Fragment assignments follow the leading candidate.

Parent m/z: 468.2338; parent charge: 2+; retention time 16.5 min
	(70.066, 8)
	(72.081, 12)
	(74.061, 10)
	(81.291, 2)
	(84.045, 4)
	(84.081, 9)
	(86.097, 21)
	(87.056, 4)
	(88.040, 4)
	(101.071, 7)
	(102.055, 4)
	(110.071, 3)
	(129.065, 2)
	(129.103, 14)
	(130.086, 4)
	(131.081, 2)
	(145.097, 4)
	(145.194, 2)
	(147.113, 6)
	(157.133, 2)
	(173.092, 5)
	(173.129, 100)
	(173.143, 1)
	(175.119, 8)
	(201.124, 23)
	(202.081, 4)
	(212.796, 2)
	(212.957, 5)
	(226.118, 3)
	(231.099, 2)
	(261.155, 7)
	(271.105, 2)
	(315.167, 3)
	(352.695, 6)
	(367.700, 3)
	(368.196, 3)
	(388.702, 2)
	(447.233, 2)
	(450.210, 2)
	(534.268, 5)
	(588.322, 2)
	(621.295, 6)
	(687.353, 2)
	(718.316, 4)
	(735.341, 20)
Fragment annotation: 147.113 = y1 +K | 261.155 = y2 +N | 447.233 = y3 +W | 534.268 = y4 +S | 621.295 = y5 +S | 735.341 = y6 +N | 201.124 = b2 +TV | 315.167 = b3 +N | 129.103 = y1-H2O | 130.086 = y1-NH3 | 718.316 = y6-NH3 | 74.061 = a1 | 173.129 = a2 | 202.081 = int(NS) | 72.081 = immonium V | 84.081 = immonium K-NH3 | 87.056 = immonium N
Proposed peptide: TVNSSWNK
Chance of being right: 0.99
Next best: none in contention
Mods: none | Molecular formula: C40H62N12O14 | Intensity explained: 67% | Cleavages seen: 6 of 7 | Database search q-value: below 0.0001 | Protein match: Utrophin (UTRN, A0AAA9TJR2) | Protein positions: 2171-2178 | Precursor neutral mass: 934.453 Da | Order not fixed by the main ion series: T1-V2

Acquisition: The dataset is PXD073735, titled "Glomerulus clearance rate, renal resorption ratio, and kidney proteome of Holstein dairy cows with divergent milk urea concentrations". The sample is from Bos taurus. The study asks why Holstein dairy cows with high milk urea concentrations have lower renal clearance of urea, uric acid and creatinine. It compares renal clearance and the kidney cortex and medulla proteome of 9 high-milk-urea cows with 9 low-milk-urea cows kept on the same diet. For digestion, trypsin was used. Acquisition was done on Q Exactive HF.